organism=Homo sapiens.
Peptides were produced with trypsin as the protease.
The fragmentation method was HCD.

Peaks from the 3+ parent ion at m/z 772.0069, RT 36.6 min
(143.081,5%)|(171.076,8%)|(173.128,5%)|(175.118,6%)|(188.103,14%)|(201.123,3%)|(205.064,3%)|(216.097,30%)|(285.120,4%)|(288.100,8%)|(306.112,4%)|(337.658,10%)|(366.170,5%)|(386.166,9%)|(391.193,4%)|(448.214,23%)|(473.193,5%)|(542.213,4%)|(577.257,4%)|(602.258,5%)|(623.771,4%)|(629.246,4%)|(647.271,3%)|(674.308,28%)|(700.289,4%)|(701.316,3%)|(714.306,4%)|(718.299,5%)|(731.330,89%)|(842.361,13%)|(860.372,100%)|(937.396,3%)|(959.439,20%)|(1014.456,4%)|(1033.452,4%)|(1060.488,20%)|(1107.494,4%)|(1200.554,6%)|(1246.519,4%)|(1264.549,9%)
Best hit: NTSTSSSASGGLGM[+15.9949]TVEGPEGSER 99%
Modified residues: oxidation on M14
Error: -1.6 ppm
Matched intensity: 90%
Bonds covered: 12 of 23
Protein match: Early estrogen-induced gene 1 protein (EEIG1, Q5T9C2)
Protein positions: 260-283
Species: Homo sapiens
Annotation: internal-TV-CO (173.128) | y1 (175.118) | a2 (188.103) | internal-TV (201.123) | internal-GM[+15.9949] (205.064) | b2 (216.097) | b3-H2O (285.120) | internal-GM[+15.9949]T-H2O (288.100) | internal-GM[+15.9949]T (306.112) | y6 2+ (337.658) | y7 2+ (366.170) | b4-H2O (386.166) | y3 (391.193) | y4 (448.214) | b5-H2O (473.193) | y5 (577.257) | y12-H2O 2+ (623.771) | y6 (674.308) | y7-NH3 (714.306) | b8-H2O (718.299) | y7 (731.330) | y8-H2O (842.361) | y8 (860.372) | y9 (959.439) | y10 (1060.488) | b13 (1107.494) | y12-CH4SO (1200.554) | y12 (1264.549)